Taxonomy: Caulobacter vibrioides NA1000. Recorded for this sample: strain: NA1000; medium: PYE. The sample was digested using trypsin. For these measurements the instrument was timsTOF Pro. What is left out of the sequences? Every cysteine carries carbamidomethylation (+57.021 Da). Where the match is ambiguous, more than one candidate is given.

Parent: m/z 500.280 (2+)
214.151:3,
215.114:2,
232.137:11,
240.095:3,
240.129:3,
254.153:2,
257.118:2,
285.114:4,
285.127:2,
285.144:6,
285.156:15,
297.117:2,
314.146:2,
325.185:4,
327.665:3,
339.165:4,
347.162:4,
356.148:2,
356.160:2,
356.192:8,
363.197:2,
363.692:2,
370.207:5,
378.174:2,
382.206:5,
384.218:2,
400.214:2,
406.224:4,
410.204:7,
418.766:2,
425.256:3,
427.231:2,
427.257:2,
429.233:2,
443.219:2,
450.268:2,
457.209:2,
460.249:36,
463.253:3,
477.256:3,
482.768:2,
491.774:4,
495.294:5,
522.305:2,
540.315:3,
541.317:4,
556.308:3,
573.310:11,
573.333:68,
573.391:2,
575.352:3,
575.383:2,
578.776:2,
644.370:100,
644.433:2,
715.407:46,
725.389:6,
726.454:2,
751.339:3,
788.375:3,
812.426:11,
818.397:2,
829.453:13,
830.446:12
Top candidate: GLNAALLDGR (0.99)
Mods: none; Calculated monoisotopic mass: 998.5509 Da; Matched intensity: 72%; Source protein: Vitamin B12 receptor (CCNA_01826, A0A0H3C7I0); Position in protein: 281-290; Cleavage: one end was not made by the enzyme; Order taken from the database: G1-L2, G9-R10
Fragment ions: y2-NH3 215.114; y2 232.137; b3 285.156; b4-NH3 339.165; y3 347.162; b4 356.192; internal-LNAA 370.207; y8-H2O(2+) 406.224; b5-NH3 410.204; b5 427.231; y4-NH3 443.219; y4 460.249; y9-NH3(2+) 463.253; p-NH3(2+) 491.774; b6-H2O 522.305; b6 540.315; y5-NH3 556.308; y5 573.333; y6 644.370; y7 715.407; y8-NH3 812.426; y8 829.453